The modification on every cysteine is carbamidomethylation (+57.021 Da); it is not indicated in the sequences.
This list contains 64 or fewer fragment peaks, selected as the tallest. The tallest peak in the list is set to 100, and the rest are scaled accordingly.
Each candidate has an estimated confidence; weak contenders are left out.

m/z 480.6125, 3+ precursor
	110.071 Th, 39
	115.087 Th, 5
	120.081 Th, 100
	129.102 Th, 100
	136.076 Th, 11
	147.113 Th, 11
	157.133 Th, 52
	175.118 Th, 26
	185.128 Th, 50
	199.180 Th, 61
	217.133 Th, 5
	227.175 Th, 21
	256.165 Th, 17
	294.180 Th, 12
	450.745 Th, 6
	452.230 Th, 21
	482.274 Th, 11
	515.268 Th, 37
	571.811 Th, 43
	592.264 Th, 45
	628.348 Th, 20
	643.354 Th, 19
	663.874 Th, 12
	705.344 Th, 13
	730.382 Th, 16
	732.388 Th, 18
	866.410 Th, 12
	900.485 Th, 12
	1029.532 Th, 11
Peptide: IAILEGLSPKENR, secure, 99%
Formula: C63H110N18O20
Precursor mass error: +0.9 ppm
Explained intensity: 38%
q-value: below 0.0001
Protein: tRNA-dihydrouridine(20/20a) synthase (dusA, Q88KX0)
Protein positions: 181-193
Taxon: Pseudomonas putida
Precursor neutral mass: 1438.816 Da
Order not shown by the fragments: G6-L7, P9-N12
Assignments:
	110.071 Th, 39 "n/a"
	115.087 Th, 5 "n/a"
	120.081 Th, 100 "n/a"
	129.102 Th, 100 "n/a"
	136.076 Th, 11 "n/a"
	147.113 Th, 11 "n/a"
	157.133 Th, 52 "a2"
	175.118 Th, 26 "y1"
	185.128 Th, 50 "b2"
	199.180 Th, 61 "n/a"
	217.133 Th, 5 "n/a"
	227.175 Th, 21 "n/a"
	256.165 Th, 17 "n/a"
	294.180 Th, 12 "n/a"
	450.745 Th, 6 "y8(2+)"
	452.230 Th, 21 "n/a"
	482.274 Th, 11 "n/a"
	515.268 Th, 37 "y9(2+)"
	571.811 Th, 43 "y10(2+)"
	592.264 Th, 45 "n/a"
	628.348 Th, 20 "y11(2+)"
	643.354 Th, 19 "y5"
	663.874 Th, 12 "y12(2+)"
	705.344 Th, 13 "n/a"
	730.382 Th, 16 "y6"
	732.388 Th, 18 "n/a"
	866.410 Th, 12 "n/a"
	900.485 Th, 12 "y8"
	1029.532 Th, 11 "y9"

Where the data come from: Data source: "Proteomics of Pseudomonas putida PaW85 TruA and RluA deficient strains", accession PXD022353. The sample was taken from Pseudomonas putida KT2440. Sample details: strain: PaW85 (KT2440 isogenic); material: whole cells; genotype: wild type; medium: M9 glucose + casamino acids; time: mid-log phase. Digestion of the proteins employed trypsin. Analysis was carried out on LTQ Orbitrap XL.